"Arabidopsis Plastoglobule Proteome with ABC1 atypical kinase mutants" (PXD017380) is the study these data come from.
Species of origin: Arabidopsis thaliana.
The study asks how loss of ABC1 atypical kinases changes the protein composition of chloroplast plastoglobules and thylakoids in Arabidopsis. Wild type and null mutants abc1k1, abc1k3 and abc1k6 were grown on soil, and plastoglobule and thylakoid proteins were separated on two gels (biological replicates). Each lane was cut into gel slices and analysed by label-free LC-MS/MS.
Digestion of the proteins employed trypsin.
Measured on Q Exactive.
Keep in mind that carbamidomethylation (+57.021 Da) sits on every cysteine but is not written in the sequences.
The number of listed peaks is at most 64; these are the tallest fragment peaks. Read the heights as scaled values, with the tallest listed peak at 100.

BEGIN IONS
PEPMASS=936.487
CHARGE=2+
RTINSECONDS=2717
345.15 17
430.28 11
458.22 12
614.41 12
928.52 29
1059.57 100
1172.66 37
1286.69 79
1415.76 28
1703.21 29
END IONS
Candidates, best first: {"TGADLQNLMNEAAILAAR": "high"}
Modified residues: none; Bonds covered: 7 of 17; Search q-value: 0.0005
Interpreted peaks:
- y4, 430.28
- y6 +AI, 614.41
- y9 +NEA, 928.52
- y10 +M, 1059.57
- y11 +L, 1172.66
- y12 +N, 1286.69
- b5, 458.22